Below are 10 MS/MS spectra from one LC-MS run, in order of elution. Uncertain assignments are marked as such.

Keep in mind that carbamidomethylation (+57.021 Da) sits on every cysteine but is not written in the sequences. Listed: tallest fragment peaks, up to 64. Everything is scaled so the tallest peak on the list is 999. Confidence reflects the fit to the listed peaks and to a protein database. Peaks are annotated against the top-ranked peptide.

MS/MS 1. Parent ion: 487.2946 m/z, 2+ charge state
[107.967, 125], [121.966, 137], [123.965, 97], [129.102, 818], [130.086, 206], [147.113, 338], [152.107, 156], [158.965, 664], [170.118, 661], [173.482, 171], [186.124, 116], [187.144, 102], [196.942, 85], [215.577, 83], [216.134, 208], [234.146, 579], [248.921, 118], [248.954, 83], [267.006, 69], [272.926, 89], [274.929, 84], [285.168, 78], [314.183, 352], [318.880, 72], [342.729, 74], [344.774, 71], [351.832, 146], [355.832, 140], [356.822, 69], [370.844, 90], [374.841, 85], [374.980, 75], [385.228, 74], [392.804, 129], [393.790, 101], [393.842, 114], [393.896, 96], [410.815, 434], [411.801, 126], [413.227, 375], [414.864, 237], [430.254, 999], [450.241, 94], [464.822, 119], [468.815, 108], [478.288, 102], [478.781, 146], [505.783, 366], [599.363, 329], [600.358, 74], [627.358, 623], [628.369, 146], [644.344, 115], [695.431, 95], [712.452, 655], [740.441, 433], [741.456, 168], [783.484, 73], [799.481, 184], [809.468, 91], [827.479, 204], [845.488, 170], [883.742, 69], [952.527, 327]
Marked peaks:
y(1)-H2O	129.102
a(5)	712.452
b(4)	627.358
y(2)	234.146
b(5)	740.441
b(3)	413.227
b(4)++	314.183
y(1)	147.113
a(4)	599.363
y(2)-H2O	216.134
y(1)-NH3	130.086
b(6)	827.479
a(6)	799.481
p-NH3++	478.781
p-H2O++	478.288
b(6)-H2O	809.468
b(2)	285.168
a(3)	385.228
Best match: RQQK[hydroxyisobutyryl]ISK (strong)
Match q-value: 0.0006
Taxon: Mus musculus
Observed mass: 972.575 Da

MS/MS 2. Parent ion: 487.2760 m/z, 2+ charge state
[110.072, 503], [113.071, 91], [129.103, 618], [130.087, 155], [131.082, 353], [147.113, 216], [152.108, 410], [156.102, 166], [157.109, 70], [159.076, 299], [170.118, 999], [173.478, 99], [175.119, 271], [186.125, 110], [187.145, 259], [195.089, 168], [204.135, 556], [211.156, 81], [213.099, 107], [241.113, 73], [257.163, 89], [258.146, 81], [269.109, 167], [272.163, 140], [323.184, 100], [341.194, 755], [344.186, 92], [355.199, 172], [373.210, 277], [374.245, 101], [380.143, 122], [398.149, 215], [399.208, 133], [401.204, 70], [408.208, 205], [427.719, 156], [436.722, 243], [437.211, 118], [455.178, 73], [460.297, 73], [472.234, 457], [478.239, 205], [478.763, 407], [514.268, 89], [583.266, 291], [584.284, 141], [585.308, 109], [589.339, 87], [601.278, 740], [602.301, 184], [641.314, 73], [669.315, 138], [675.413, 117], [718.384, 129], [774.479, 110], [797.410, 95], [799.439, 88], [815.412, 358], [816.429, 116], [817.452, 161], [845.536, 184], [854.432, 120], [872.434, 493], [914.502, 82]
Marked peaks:
p-NH3++	478.763
y(1)	175.119
y(6)	817.452
y(5)	718.384
b(5)	585.308
b(4)	514.268
b(6)	799.439
y(4)	589.339
y(3)	460.297
y(1)-H2O	157.109
Best match: RVEEAK[hydroxyisobutyryl]R (weak)
Observed mass: 972.537 Da

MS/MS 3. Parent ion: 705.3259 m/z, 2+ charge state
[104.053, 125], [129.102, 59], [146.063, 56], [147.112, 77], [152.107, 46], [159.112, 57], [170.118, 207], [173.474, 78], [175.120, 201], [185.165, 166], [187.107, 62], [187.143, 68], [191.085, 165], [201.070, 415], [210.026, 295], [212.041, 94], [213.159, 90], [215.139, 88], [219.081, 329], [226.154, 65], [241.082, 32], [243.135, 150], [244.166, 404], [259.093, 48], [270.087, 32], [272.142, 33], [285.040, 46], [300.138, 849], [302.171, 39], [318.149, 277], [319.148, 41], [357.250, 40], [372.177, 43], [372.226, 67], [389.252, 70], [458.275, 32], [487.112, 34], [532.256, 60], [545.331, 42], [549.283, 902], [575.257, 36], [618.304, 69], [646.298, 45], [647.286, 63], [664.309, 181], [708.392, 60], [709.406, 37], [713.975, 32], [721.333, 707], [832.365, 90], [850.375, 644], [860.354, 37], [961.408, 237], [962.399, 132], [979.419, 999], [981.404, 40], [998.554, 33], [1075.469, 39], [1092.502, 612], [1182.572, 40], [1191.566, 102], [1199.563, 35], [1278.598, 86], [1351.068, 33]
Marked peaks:
y(7)	979.419
y(3)	549.283
b(3)-H2O	300.138
y(5)	721.333
y(6)	850.375
y(8)	1092.502
b(2)-H2O	201.070
b(2)	219.081
b(3)	318.149
y(7)-H2O	961.408
y(1)	175.120
y(4)	664.309
internal VI-CO	185.165
a(2)	191.085
internal IE	243.135
y(7)-NH3	962.399
M immonium	104.053
y(9)	1191.566
y(6)-H2O	832.365
internal VI	213.159
internal IE-CO	215.139
y(10)	1278.598
y(2)	389.252
y(2)-NH3	372.226
y(4)-NH3	647.286
internal SV	187.107
y(3)-NH3	532.256
internal SV-CO	159.112
internal EE	259.093
y(4)-H2O	646.298
internal IEE	372.177
y(8)-NH3	1075.469
internal EE-H2O	241.082
Best match: MSVIEEGDCK[hydroxyisobutyryl]R (strong)
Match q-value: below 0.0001
Taxon: Mus musculus
Observed mass: 1408.637 Da

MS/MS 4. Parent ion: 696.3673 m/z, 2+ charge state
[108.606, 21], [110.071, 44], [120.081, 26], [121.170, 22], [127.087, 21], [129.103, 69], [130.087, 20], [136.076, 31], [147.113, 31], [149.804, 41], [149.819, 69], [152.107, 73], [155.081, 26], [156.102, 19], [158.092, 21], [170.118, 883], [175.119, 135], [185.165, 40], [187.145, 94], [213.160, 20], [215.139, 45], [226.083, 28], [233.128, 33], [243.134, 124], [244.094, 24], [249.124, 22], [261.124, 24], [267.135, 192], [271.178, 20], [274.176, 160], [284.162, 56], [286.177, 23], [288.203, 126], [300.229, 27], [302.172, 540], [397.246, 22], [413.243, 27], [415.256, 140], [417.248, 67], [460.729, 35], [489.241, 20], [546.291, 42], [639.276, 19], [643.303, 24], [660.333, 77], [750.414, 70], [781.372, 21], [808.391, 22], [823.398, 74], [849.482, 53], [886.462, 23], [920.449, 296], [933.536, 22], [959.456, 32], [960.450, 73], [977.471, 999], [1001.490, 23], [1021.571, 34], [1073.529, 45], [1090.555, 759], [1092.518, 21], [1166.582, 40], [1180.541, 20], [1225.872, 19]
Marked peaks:
y(8)	977.471
y(9)	1090.555
b(2)	302.172
y(7)	920.449
a(2)	274.176
b(3)	415.256
y(1)	175.119
y(2)	288.203
internal EL	243.134
y(5)	660.333
y(6)	823.398
y(8)-NH3	960.450
y(3)	417.248
b(2)-H2O	284.162
internal EL-CO	215.139
y(9)-NH3	1073.529
y(4)	546.291
y(7)++	460.729
internal PY-CO	233.128
y(8)-H2O	959.456
Y immonium	136.076
internal NE-H2O	226.083
internal GP	155.081
internal NE	244.094
internal PY	261.124
y(5)-NH3	643.303
b(3)-H2O	397.246
y(1)-NH3	158.092
internal GP-CO	127.087
y(2)-NH3	271.178
y(8)++	489.241
Best match: SK[hydroxyisobutyryl]LGPYNEELR (strong)
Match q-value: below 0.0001
Taxon: Mus musculus
Observed mass: 1390.720 Da

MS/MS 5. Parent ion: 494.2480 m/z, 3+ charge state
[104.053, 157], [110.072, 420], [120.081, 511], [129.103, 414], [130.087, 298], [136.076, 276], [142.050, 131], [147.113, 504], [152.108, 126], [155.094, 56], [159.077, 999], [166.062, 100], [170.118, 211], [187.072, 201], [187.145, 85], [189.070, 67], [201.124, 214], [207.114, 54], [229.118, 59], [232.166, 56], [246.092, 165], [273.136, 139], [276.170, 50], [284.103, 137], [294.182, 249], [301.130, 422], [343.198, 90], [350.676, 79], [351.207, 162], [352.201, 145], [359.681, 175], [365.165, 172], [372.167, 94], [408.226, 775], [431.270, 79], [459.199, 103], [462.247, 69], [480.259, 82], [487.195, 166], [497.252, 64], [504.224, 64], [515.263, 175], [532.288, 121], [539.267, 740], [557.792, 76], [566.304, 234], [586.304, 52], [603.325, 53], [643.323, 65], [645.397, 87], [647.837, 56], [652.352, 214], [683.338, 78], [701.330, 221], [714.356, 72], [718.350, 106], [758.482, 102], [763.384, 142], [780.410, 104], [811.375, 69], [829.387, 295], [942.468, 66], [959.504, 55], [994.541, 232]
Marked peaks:
a(2)	159.077
y(4)	408.226
y(5)	539.267
F immonium	120.081
y(1)	147.113
internal YH	301.130
H immonium	110.072
y(1)-H2O	129.103
y(1)-NH3	130.087
b(6)	829.387
Y immonium	136.076
y(2)	294.182
y(9)++	566.304
y(8)	994.541
b(5)	701.330
y(6)	652.352
b(2)	187.072
internal YHK[hydroxyisobutyryl]	515.263
b(4)	487.195
internal MGG	246.092
y(3)	351.207
M immonium	104.053
internal HK[hydroxyisobutyryl]	352.201
y(7)-NH3	763.384
internal YH-CO	273.136
y(7)	780.410
a(4)	459.199
internal AYH	372.167
internal K[hydroxyisobutyryl]Q	343.198
internal HK[hydroxyisobutyryl]Q	480.259
y(9)-NH3++	557.792
b(6)-H2O	811.375
internal MG	189.070
b(7)	942.468
internal YHK[hydroxyisobutyryl]Q	643.323
y(10)++	647.837
internal AYHK[hydroxyisobutyryl]	586.304
y(2)-H2O	276.170
Best match: DAYHK[hydroxyisobutyryl]QIMGGFK (strong)
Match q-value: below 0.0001
Taxon: Mus musculus
Observed mass: 1479.722 Da

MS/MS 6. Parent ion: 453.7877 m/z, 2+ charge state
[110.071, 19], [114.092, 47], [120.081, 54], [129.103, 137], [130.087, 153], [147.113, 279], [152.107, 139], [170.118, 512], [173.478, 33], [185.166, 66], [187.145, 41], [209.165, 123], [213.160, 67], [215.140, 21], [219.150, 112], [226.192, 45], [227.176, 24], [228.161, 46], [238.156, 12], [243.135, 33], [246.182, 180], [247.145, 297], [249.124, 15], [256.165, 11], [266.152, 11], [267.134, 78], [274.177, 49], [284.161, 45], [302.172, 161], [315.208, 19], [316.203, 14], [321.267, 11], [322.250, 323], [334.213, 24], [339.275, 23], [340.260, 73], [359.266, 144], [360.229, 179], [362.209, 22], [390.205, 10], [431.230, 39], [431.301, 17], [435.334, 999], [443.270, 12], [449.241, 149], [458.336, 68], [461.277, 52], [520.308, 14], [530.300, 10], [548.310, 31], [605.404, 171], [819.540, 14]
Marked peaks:
y(1)	147.113
y(2)	246.182
internal FVL	360.229
y(5)	605.404
b(2)	302.172
y(1)-NH3	130.087
b(3)	449.241
y(3)	359.266
y(1)-H2O	129.103
y(4)	458.336
F immonium	120.081
internal K[hydroxyisobutyryl]FV	461.277
a(2)	274.177
b(2)-H2O	284.161
b(3)-H2O	431.230
b(4)	548.310
y(6)	819.540
b(4)-H2O	530.300
Best match: SK[hydroxyisobutyryl]FVLVK (strong)
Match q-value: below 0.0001
Taxon: Mus musculus
Observed mass: 905.561 Da

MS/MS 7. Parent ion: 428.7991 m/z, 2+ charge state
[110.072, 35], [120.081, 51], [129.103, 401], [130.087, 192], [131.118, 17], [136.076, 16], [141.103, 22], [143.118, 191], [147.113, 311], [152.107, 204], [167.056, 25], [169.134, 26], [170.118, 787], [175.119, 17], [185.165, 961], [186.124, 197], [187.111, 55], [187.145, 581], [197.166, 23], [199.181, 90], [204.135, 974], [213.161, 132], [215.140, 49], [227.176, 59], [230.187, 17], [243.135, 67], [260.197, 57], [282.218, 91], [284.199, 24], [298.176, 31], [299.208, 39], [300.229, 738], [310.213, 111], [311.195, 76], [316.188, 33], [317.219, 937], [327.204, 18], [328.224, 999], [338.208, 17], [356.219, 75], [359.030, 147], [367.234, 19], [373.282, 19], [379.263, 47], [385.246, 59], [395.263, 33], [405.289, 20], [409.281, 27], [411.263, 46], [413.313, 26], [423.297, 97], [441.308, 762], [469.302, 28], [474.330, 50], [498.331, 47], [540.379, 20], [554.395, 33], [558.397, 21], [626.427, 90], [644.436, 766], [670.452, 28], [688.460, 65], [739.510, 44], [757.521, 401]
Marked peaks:
internal LK[hydroxyisobutyryl]	328.224
y(2)	204.135
a(2)	185.165
y(3)	317.219
y(5)	644.436
internal LK[hydroxyisobutyryl]L	441.308
internal LK[hydroxyisobutyryl]-CO	300.229
y(1)-H2O	129.103
y(6)	757.521
y(1)	147.113
y(2)-H2O	186.124
y(1)-NH3	130.087
b(2)	213.161
internal LL-CO	199.181
internal LL	227.176
y(2)-NH3	187.111
y(6)++	379.263
internal K[hydroxyisobutyryl]LLG	498.331
y(3)-H2O	299.208
internal LK[hydroxyisobutyryl]LL	554.395
b(3)-H2O	409.281
internal LLG	284.199
b(4)	540.379
Best match: VLK[hydroxyisobutyryl]LLGK (strong)
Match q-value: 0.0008
Observed mass: 855.584 Da

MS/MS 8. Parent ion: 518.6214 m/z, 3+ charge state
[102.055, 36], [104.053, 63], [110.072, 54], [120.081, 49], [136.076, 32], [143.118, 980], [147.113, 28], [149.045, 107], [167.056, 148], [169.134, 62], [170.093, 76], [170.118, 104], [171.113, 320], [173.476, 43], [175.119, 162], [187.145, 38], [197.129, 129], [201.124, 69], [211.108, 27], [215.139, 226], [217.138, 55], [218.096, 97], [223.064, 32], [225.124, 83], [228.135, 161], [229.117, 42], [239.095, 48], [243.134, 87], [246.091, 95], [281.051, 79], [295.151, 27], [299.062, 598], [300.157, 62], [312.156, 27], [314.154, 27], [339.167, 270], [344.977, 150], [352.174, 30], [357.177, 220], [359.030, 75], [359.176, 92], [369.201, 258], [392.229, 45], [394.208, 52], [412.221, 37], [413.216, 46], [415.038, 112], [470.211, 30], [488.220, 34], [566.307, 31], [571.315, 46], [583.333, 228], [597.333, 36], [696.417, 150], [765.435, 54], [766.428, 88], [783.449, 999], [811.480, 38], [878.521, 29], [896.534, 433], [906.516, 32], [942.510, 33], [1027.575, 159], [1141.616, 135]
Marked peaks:
y(6)	783.449
a(2)	143.118
y(7)	896.534
b(2)	171.113
internal ELN-H2O	339.167
y(3)	369.201
y(4)	583.333
internal EL-CO	215.139
internal ELN	357.177
y(1)	175.119
internal LN	228.135
y(8)	1027.575
y(5)	696.417
y(9)	1141.616
internal NM-CO	218.096
internal NM	246.091
internal LNM	359.176
y(6)-NH3	766.428
internal EL	243.134
internal EL-H2O	225.124
internal IS	201.124
M immonium	104.053
b(3)	300.157
y(6)-H2O	765.435
H immonium	110.072
y(9)++	571.315
y(6)++	392.229
internal VE	229.117
E immonium	102.055
internal ELNM	488.220
y(4)-NH3	566.307
y(3)-NH3	352.174
y(7)-H2O	878.521
internal VE-H2O	211.108
y(2)-NH3	295.151
Best match: AVELNMISLK[hydroxyisobutyryl]GHR (strong)
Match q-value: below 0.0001
Taxon: Mus musculus
Observed mass: 1552.842 Da

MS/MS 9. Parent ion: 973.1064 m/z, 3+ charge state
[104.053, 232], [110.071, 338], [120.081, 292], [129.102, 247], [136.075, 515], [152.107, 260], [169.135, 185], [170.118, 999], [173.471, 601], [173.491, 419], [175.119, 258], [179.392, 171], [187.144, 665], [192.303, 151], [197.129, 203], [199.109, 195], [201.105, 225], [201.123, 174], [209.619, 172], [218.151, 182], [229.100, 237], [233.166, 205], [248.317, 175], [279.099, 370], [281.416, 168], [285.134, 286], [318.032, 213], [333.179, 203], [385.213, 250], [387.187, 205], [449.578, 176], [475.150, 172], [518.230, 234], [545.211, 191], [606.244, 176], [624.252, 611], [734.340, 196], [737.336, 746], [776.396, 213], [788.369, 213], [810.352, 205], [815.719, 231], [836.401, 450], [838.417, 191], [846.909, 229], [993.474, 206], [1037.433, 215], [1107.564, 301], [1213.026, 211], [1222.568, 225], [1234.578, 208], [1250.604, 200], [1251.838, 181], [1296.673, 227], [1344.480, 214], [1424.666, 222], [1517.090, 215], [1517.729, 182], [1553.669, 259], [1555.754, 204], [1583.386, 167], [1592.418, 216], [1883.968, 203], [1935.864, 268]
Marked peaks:
y(6)	737.336
y(5)	624.252
Y immonium	136.075
y(7)	836.401
b(2)	279.099
y(9)	1107.564
y(1)-H2O	129.102
M immonium	104.053
y(12)	1424.666
internal DGK[hydroxyisobutyryl]	387.187
y(3)	333.179
y(2)	218.151
y(5)-H2O	606.244
y(2)-NH3	201.123
Best match: YDATMVEINPMVEDSDGK[hydroxyisobutyryl]VLCMDAK (weak)
Observed mass: 2916.297 Da

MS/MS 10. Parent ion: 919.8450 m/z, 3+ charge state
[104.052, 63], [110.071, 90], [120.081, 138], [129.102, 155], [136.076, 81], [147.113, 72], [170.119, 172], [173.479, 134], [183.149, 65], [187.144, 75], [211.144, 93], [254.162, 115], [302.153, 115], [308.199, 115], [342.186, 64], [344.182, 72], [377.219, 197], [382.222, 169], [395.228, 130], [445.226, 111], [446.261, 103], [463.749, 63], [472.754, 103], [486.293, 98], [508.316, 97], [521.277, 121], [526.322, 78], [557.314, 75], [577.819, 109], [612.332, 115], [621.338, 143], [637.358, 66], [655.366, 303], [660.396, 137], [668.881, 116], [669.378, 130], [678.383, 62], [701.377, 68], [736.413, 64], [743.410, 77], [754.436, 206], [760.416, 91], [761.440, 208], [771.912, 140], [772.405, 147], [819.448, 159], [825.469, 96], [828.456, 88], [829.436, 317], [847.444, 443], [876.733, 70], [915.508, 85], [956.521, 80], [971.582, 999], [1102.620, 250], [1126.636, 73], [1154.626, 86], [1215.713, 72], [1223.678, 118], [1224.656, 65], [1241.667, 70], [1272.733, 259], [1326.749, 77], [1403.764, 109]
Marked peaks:
y(8)	971.582
b(9)	847.444
b(9)-H2O	829.436
b(7)-H2O	655.366
y(11)	1272.733
y(9)	1102.620
y(6)	761.440
internal PLTK[hydroxyisobutyryl]EV	754.436
b(4)	382.222
b(17)-H2O++	819.448
y(1)-H2O	129.102
b(13)++	621.338
b(16)++	771.912
y(5)	660.396
internal SPPL	395.228
b(14)-H2O++ isotope	669.378
b(11)++	521.277
b(14)-H2O++	668.881
internal PR	254.162
internal IMG	302.153
b(13)-H2O++	612.332
internal PPL	308.199
y(12)	1403.764
b(12)++	577.819
b(10)++	472.754
y(4)	446.261
y(8)++	486.293
internal PPLSI	508.316
internal PL	211.144
b(8)	760.416
b(17)++	828.456
b(12)	1154.626
internal PLTK[hydroxyisobutyryl]	526.322
b(15)++	743.410
a(12)	1126.636
y(10)	1215.713
y(1)	147.113
internal K[hydroxyisobutyryl]E	344.182
b(13)	1241.667
b(13)-NH3	1224.656
internal PL-CO	183.149
internal LMP	342.186
b(10)-H2O++	463.749
M immonium	104.052
Best match: GAPRPPPSSPPLSIMGLMPLTK[hydroxyisobutyryl]EVAK (strong)
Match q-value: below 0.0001
Taxon: Mus musculus
Observed mass: 2756.513 Da

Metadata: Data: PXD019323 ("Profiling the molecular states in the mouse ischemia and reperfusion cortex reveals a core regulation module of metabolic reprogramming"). The sample under study is from Mus musculus. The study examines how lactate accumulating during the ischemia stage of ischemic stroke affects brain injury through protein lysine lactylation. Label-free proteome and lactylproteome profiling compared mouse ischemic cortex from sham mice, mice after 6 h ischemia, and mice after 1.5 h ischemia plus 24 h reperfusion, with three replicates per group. Proteolysis was carried out with trypsin. Fragmentation was carried out by HCD, with Q Exactive Plus as the instrument.